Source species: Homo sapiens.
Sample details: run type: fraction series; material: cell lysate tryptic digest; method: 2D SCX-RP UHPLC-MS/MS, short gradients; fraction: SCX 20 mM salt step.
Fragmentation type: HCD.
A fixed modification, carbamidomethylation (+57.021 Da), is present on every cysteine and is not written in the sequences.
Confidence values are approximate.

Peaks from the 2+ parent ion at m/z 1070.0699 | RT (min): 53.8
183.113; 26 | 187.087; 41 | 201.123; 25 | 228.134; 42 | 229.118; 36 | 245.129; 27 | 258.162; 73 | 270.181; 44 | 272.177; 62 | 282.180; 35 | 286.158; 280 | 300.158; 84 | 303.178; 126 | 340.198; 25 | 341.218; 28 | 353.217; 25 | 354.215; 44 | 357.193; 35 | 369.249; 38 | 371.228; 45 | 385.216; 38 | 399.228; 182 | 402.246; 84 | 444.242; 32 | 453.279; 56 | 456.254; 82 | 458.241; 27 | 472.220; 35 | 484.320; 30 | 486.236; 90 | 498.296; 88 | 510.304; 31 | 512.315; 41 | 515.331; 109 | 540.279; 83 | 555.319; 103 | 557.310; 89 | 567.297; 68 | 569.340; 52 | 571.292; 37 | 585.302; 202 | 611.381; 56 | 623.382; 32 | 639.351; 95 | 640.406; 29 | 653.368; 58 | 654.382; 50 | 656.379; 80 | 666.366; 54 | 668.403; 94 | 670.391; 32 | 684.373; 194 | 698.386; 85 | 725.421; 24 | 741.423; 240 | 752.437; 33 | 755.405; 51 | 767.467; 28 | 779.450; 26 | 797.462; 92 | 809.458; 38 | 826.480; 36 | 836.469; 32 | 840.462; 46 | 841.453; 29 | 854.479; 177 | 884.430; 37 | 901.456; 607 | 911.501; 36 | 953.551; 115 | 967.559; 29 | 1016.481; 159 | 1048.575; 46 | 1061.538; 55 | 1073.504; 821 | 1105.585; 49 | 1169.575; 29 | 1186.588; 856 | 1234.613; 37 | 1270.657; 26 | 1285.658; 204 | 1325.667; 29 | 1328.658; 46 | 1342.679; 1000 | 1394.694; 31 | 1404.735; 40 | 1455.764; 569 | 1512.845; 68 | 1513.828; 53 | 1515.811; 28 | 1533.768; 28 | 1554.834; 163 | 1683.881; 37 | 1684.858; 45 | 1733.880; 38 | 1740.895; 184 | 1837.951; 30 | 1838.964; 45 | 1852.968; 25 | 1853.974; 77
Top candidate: VWLGEVLGVIGDCPELVQR
Match confidence: confident, 99%
Chemical formula: C96H155N25O28S
Theoretical neutral mass: 2138.1194 Da
Error: +2.7 ppm
Bonds covered: 15 of 18
Precursor neutral mass: 2138.125 Da
Matched peaks: 201.123: int. EV-CO, 228.134: int. VQ, 229.118: int. EV, 258.162: a2, 270.181: int. VLG, 286.158: b2, 300.158: int. LGE, 303.178: y2, 341.218: int. LVQ, 357.193: int. WLG, 369.249: int. VLGV, 385.216: y3-NH3, 402.246: y3, 486.236: int. WLGE, 515.331: y4, 557.310: a5, 567.297: b5-H2O, 585.302: b5, 656.379: a6, 666.366: b6-H2O, 684.373: b6, 741.423: y6, 779.450: b7-H2O, 797.462: b7, 826.480: a8, 836.469: b8-H2O, 854.479: b8, 884.430: y7-NH3, 901.456: y7, 953.551: b9, 1016.481: y8, 1073.504: y9, 1186.588: y10, 1285.658: y11, 1342.679: y12, 1455.764: y13, 1554.834: y14, 1683.881: y15, 1740.895: y16, 1853.974: y17